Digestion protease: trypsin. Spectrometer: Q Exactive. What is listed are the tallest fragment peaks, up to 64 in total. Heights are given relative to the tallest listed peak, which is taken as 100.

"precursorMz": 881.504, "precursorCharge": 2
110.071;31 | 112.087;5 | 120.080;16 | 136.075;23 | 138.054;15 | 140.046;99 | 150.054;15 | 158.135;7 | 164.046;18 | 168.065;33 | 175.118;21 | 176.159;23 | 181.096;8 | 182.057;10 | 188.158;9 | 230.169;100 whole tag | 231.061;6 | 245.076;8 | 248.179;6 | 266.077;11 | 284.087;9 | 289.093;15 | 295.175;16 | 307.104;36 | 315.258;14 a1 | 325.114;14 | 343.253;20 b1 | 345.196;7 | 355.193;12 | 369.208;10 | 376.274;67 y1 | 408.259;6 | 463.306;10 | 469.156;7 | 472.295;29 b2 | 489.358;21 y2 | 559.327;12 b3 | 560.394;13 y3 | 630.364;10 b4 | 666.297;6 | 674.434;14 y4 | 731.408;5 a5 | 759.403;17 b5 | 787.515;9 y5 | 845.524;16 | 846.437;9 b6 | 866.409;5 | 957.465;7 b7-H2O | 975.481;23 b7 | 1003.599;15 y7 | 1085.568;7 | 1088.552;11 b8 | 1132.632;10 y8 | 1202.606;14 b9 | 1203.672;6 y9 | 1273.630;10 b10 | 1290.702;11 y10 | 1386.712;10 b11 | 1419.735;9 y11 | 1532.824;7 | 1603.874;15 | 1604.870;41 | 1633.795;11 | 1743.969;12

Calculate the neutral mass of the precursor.
A neutral mass of 1760.993 Da follows from (m/z − 1.00728) × 2.

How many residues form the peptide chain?
A total of 12 residues.

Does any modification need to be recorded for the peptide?
Yes, report a TMT 6/10/11-plex tag on the N-terminus and a TMT 6/10/11-plex tag on K12.

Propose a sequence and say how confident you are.
1) (+229.16)-LESAESEINALK(+229.16)	high